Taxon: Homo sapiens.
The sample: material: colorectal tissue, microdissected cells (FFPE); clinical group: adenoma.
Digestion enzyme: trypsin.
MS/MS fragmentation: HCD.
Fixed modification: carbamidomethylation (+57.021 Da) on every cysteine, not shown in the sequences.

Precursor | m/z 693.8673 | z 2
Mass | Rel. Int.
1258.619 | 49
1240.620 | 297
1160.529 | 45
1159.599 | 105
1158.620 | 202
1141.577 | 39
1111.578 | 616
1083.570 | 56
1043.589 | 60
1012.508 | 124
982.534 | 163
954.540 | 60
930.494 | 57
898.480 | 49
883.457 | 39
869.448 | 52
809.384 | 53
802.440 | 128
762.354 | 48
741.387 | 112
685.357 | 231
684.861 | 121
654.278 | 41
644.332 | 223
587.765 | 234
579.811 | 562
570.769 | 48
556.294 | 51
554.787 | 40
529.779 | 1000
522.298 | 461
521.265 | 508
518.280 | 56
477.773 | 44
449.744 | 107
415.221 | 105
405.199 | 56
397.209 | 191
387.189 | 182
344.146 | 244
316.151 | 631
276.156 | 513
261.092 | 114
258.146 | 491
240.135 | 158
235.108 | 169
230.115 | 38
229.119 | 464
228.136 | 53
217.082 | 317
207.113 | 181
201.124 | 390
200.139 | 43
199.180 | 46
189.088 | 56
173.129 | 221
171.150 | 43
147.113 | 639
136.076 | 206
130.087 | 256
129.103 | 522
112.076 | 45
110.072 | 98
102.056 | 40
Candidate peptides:
1) VEDLQRQLEEK - confident
PTMs: none
Elemental formula: C58H99N17O22
Cleavages seen: 10 of 10
Protein: A-kinase anchor protein 9 (AKAP9, Q99996)
Precursor neutral mass: 1385.720 Da
Residues whose order the peaks leave open: none
Ions assigned: y1 147.113 | a3 316.151 | b9 1111.578 | y9++ 579.811 | y1-H2O 129.103 | y2 276.156 | y2-H2O 258.146 | b2 229.119 | y8++ 522.298 | a2 201.124 | b10 1240.620 | y1-NH3 130.087 | b3 344.146 | parent-NH3++ 685.357 | y10++ 644.332 | y9 1158.620 | y3-H2O 387.189 | b8 982.534 | y6 802.440 | parent-H2O++ 684.861 | b6 741.387 | a8 954.540 | y8 1043.589 | y7 930.494 | y3 405.199 | y4 518.280 | b7 869.448 | b9++ 556.294 | Imm-E 102.056 | y9-NH3 1141.577